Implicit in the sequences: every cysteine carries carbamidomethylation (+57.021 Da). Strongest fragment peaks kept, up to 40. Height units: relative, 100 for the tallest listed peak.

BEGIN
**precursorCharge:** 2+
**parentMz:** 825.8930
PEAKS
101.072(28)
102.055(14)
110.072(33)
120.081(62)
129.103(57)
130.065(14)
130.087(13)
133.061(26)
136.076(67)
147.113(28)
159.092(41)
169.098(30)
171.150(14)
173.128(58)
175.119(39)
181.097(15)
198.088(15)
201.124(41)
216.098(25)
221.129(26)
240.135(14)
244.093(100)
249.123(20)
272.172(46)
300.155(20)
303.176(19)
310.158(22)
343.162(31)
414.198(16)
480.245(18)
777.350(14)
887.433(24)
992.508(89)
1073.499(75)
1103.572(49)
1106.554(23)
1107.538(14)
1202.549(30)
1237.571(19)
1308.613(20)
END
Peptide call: TVTFEGESEWNVPR [90%]
Formula: C73H107N19O25
Calculated monoisotopic mass: 1649.7686 Da
Explained intensity: 33%
Taxon: Trypanosoma brucei
Precursor neutral mass: 1649.771 Da
Residues the ladder does not order: T1-V2, T3-F4, G6-E7, S8-V12
Assignments:
  102.055 immonium E
  120.081 immonium F
  159.092 immonium W
  173.128 a2
  175.119 y1
  201.124 b2
  272.172 y2
  887.433 y7
  1073.499 y9
  1202.549 y10

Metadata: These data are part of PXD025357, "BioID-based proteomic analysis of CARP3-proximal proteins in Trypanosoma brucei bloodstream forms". Taxonomy: Trypanosoma brucei. Conditions of this sample: material: cells; time: bloodstream form. Digestion protease: trypsin. The instrument used was Q Exactive. Fragment m/z values are singly charged equivalents where a charge could be assigned, and as recorded otherwise.